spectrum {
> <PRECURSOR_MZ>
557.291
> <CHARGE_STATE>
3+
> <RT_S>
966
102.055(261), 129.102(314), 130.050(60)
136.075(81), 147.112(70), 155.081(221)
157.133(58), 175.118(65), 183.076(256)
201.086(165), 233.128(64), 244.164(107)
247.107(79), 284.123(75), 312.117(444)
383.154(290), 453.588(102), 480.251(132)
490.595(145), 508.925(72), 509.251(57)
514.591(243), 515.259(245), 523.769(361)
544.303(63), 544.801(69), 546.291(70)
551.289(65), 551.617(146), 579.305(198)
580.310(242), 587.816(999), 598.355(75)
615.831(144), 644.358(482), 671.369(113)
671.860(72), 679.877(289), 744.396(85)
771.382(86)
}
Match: (pyro)-QAEAISKRQEERNK, 99%
Modified residues: cyclisation to pyroglutamate on the N-terminus; Formula: C68H116N24O25; Matched intensity: 69%; Backbone bonds with an ion: 8 of 13; Source protein: KRR1 small subunit processome component homolog (KRR1, Q13601); Residues: 306-319; Species: Homo sapiens; Stretches of unproven order: Q1-A2, R8-E10, E11-N13
Peak assignments: 102.055: Imm-E, 129.102: y1-H2O, 147.112: y1, 155.081: a2, 183.076: b2, 201.086: internal AE, 284.123: a3, 312.117: b3, 383.154: b4, 453.588: y11^3+, 480.251: y7^2+, 544.303: y8^2+, 544.801: y8^2+ iso1, 546.291: y4, 551.289: precursor-H2O^3+, 551.617: precursor-NH3^3+, 579.305: y9-NH3^2+, 587.816: y9^2+, 644.358: y10^2+, 671.369: y11-NH3^2+, 679.877: y11^2+, 744.396: y12^2+

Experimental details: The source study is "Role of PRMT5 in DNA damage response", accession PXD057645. Organism of origin: Homo sapiens. Enzyme: trypsin. MS2 spectra: HCD, acquired on Orbitrap Exploris 240.